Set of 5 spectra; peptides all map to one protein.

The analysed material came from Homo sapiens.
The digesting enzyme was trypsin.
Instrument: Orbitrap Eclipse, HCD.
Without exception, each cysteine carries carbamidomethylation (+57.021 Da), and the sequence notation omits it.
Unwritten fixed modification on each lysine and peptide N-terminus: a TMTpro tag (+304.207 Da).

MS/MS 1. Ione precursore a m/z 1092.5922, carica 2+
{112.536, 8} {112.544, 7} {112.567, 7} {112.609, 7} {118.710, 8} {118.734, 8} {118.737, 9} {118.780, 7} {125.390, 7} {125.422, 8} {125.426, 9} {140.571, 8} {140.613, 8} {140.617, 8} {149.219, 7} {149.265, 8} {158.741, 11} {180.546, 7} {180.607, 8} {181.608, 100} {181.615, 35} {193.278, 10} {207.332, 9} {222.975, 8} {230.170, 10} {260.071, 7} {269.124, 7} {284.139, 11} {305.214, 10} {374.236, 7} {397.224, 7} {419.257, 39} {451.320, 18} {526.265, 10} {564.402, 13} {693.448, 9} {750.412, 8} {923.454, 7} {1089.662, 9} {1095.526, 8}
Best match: NPSFSEEPWLEIK, very high
Ions assigned: 451.320 (y1) | 564.402 (y2) | 693.448 (y3) | 1089.662 (y6) | 419.257 (b1) | 750.412 (b4) | 1095.526 (b7) | 397.224 (int(PWL)) | 526.265 (int(EPWL)) | 305.214 (tag ion)

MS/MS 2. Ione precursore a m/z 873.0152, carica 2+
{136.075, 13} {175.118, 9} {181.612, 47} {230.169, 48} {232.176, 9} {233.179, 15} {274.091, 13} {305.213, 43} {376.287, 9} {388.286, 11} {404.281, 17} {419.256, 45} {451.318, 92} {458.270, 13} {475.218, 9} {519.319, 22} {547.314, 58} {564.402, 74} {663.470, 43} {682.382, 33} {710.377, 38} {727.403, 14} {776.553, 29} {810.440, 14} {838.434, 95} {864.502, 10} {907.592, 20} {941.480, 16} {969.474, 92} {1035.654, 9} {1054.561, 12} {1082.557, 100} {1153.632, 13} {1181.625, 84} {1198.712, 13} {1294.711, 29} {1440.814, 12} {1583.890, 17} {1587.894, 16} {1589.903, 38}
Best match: NQYQMLVLK, very high
Ions assigned: 451.318 (y1) | 564.402 (y2) | 663.470 (y3) | 776.553 (y4) | 907.592 (y5) | 1035.654 (y6) | 1198.712 (y7) | 419.256 (b1) | 547.314 (b2) | 710.377 (b3) | 838.434 (b4) | 969.474 (b5) | 1082.557 (b6) | 1181.625 (b7) | 1294.711 (b8) | 519.319 (a2) | 682.382 (a3) | 810.440 (a4) | 941.480 (a5) | 1054.561 (a6) | 1153.632 (a7) | 864.502 (parent-NH3^2) | 136.075 (immonium Y) | 305.213 (tag ion)

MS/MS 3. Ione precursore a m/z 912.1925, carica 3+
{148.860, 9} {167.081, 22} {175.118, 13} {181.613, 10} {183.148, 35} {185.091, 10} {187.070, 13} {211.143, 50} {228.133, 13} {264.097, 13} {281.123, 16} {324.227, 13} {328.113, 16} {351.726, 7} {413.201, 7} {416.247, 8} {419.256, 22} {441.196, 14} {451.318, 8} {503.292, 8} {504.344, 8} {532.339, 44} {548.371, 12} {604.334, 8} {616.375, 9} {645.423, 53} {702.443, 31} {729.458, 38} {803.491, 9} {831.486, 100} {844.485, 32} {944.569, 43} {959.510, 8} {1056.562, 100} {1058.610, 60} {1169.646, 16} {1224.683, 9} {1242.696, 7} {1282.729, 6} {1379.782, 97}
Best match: NLLGELNPSIPLLPDDILSQIR, very high
Ions assigned: 175.118 (y1) | 503.292 (y4) | 616.375 (y5) | 729.458 (y6) | 844.485 (y7) | 959.510 (y8) | 1056.562 (y9) | 1169.646 (y10) | 1282.729 (y11) | 1379.782 (y12) | 419.256 (b1) | 532.339 (b2) | 645.423 (b3) | 702.443 (b4) | 831.486 (b5) | 944.569 (b6) | 1058.610 (b7) | 1242.696 (b9) | 1224.683 (b9-H2O) | 504.344 (a2) | 803.491 (a5) | 167.081 (int(PS-H2O)) | 183.148 (int(IP-CO)) | 185.091 (int(PS)) | 187.070 (int(GE)) | 211.143 (int(IP)) | 228.133 (int(LN)) | 324.227 (int(IPL)) | 328.113 (int(PDD)) | 441.196 (int(LPDD))

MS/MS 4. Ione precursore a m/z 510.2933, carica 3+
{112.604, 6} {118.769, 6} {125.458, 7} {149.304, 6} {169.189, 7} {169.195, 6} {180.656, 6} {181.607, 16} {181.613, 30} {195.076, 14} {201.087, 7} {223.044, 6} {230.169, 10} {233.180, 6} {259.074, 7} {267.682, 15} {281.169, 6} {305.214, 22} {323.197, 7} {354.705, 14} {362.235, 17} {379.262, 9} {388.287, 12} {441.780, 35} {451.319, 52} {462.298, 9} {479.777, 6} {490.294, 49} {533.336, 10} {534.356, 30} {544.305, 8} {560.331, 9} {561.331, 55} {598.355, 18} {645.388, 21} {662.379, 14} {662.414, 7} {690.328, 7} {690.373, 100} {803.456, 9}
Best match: GQAELQM(ox)K, very high
Ions assigned: 451.319 (y1) | 598.355 (y2) | 362.235 (b1) | 490.294 (b2) | 561.331 (b3) | 690.373 (b4) | 803.456 (b5) | 534.356 (y2-CH4SO) | 662.414 (y3-CH4SO) | 544.305 (b3-NH3) | 462.298 (a2) | 533.336 (a3) | 662.379 (a4) | 201.087 (int(AE)) | 305.214 (tag ion)

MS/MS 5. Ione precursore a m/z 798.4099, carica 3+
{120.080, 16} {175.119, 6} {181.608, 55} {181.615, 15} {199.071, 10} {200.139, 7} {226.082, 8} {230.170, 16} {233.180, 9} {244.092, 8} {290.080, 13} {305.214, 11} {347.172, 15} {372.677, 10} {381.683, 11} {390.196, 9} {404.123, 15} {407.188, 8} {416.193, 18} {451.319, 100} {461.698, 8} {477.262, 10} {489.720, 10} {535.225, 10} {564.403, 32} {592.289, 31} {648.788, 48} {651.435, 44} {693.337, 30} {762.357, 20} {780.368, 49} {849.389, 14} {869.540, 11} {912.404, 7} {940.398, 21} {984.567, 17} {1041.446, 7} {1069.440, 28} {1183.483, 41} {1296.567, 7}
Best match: GDDTSCENLLDAFSIK, very high
Ions assigned: 451.319 (y1) | 564.403 (y2) | 651.435 (y3) | 869.540 (y5) | 984.567 (y6) | 477.262 (b2) | 592.289 (b3) | 693.337 (b4) | 780.368 (b5) | 940.398 (b6) | 1069.440 (b7) | 1183.483 (b8) | 1296.567 (b9) | 762.357 (b5-H2O) | 912.404 (a6) | 1041.446 (a7) | 226.082 (int(EN-H2O)) | 244.092 (int(EN)) | 290.080 (int(CE)) | 404.123 (int(CEN)) | 120.080 (immonium F) | 305.214 (tag ion)

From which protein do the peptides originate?
Nesprin-2 (SYNE2, Q8WXH0).